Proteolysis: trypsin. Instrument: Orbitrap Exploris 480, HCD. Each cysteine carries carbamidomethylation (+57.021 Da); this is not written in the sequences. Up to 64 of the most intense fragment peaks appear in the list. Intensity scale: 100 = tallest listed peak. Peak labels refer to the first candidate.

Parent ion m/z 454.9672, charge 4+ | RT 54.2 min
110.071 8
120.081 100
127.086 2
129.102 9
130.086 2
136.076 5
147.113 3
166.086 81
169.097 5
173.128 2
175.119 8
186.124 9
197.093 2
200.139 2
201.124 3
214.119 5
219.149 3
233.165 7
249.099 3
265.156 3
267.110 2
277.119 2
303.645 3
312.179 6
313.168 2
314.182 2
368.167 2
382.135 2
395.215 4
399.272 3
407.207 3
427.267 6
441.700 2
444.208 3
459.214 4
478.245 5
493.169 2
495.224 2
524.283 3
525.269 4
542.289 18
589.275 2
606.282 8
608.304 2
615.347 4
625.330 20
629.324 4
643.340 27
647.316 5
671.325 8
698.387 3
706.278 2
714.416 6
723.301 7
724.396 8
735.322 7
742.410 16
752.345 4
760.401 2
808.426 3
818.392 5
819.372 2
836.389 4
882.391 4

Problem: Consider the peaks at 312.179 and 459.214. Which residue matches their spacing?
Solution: The gap equals 147.035 and corresponds to methionine (M) with oxidation, which has a residue mass of 147.035.

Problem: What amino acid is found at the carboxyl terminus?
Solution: Arginine, R.

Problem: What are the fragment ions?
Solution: y1 = 175.119, y2 = 312.179, y3 = 459.214, y4 = 606.282, y4(2+) = 303.645, y5 = 735.322, y5(2+) = 368.167, y6 = 882.391, y6(2+) = 441.700, b2 = 214.119, y3-CH4SO = 395.215, y5-CH4SO = 671.325, y6-CH4SO = 818.392, b2-NH3 = 197.093, a2 = 186.124, internal-HED = 382.135, internal-HEDI = 495.224, imm H = 110.071, imm F = 120.081

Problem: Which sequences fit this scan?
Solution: VNVQHEDIFEFM[Oxidation]HR, probability 0.99

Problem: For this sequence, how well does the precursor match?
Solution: Theoretical m/z 454.9663; mass error +1.9 ppm.

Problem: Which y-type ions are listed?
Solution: y1, y2, y3, y4, y5 and y6.

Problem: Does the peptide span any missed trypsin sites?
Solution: No, none.

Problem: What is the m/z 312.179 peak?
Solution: Ion: y2. m/z: 312.179. Corresponds to the last 2 residues (HR), charge 1+.